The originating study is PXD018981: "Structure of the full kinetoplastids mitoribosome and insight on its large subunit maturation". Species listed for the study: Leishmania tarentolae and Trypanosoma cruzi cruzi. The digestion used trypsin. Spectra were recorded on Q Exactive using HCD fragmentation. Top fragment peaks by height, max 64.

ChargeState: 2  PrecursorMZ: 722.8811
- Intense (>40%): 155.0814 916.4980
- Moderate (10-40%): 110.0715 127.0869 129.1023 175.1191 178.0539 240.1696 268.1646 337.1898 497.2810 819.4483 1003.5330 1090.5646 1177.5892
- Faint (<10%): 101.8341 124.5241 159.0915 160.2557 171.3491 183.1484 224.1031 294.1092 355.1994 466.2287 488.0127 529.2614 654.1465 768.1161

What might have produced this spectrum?
* GPLSSSPPPQPPQR: very high

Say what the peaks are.
916.4980 = y8, 155.0814 = b2, 1003.5330 = y9, 497.2810 = y4, 127.0869 = a2, 819.4483 = y7, 1177.5892 = y11, 1090.5646 = y10, 175.1191 = y1, 268.1646 = b3, 240.1696 = a3, 337.1898 = b4-H2O, 529.2614 = b6, 355.1994 = b4

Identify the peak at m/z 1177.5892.
You are looking at y11 at m/z 1177.5892, which corresponds to the last 11 residues (SSSPPPQPPQR), charge 1+.

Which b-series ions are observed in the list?
b2, b3, b4 and b6.

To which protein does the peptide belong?
Uncharacterized protein (LtaPh_2808600, A0A640KKI8, Leishmania tarentolae), residues 54 to 67.

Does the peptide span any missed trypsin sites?
No missed cleavages.